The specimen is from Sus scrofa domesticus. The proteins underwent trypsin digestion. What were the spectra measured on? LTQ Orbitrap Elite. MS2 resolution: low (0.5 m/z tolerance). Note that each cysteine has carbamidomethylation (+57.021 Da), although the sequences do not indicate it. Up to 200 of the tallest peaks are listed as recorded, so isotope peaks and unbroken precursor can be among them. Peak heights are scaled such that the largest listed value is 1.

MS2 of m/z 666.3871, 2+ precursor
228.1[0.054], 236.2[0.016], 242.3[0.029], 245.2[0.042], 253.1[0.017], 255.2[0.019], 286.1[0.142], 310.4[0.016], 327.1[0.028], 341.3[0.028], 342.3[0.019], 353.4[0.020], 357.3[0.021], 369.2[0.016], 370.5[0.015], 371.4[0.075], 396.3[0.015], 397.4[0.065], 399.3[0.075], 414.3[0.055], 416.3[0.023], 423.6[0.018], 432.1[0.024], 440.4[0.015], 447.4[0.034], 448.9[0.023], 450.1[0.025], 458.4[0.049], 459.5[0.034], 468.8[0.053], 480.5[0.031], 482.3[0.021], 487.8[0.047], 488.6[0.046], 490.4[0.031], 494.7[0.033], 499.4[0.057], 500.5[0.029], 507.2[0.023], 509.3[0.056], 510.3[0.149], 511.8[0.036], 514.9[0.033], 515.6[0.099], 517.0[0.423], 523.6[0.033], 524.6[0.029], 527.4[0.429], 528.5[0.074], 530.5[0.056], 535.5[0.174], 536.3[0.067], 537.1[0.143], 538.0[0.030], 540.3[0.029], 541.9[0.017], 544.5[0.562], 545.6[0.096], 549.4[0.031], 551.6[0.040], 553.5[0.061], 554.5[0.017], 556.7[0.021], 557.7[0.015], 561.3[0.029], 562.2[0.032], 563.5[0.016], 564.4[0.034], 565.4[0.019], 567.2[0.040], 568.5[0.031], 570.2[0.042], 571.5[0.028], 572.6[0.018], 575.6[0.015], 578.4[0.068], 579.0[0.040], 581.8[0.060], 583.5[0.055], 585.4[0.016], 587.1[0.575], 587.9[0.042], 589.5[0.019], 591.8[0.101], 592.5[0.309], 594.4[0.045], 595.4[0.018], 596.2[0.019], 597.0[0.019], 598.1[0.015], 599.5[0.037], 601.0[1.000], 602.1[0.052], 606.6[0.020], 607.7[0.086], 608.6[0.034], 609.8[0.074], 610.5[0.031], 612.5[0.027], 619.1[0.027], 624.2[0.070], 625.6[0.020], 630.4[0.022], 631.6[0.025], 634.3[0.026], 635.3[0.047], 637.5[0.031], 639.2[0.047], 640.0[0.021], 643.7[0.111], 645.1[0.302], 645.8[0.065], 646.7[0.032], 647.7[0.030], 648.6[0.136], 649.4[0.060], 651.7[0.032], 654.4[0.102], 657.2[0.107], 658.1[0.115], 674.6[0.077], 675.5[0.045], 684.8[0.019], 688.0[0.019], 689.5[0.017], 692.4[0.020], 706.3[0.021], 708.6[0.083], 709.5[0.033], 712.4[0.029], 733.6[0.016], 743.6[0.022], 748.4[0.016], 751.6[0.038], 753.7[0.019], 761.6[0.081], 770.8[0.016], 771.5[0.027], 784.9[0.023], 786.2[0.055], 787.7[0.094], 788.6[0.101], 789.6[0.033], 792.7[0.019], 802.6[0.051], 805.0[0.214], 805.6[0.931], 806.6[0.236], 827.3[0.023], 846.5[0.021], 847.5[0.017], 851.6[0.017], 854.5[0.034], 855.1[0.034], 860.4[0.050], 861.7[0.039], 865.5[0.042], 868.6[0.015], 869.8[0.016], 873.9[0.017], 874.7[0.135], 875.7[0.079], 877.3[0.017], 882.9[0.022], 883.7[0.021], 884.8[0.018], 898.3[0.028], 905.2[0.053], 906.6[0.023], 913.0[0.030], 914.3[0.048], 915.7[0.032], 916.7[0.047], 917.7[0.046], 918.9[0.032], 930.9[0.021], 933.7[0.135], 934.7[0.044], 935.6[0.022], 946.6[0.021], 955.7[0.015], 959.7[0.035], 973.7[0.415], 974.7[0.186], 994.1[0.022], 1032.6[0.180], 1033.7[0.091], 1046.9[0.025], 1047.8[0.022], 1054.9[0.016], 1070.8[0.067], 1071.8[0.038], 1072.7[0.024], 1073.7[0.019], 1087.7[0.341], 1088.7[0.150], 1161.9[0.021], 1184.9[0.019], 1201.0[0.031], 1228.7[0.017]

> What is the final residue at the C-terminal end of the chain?
That is leucine or isoleucine (L/I).

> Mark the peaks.
y2+ 245.2
y4+ 458.4
y5+ 571.5
y6+ 708.6
y7+ 805.6
y8+ 933.7
b3+ 286.1
b4+ 399.3
b5+ 527.4
b7+ 761.6
b8+ 874.7
b9+ 973.7
b10+ 1087.7
b10++ 544.5
y3-H2O+ 341.3
y5-H2O+ 553.5
y7-NH3+ 788.6
b5-NH3+ 510.3
a4+ 371.4
a5+ 499.4
b11++ or y11-H2O++ 601.0
b5+ M+1 528.5
y6+ M+1 709.5
y7-NH3+ M+1 789.6
y7+ M+1 806.6
b8+ M+1 875.7
y8+ M+1 934.7
b9+ M+1 974.7
b10+ M+1 1088.7

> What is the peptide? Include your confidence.
IGDLQPHIVNLL
Est. probability: 0.99

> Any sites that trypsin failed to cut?
None present.

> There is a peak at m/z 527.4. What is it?
Identity of m/z 527.4: b5+ - the first 5 residues (IGDLQ), charge 1+.

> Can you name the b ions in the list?
b3, b4, b5, b7, b8, b9 and b10.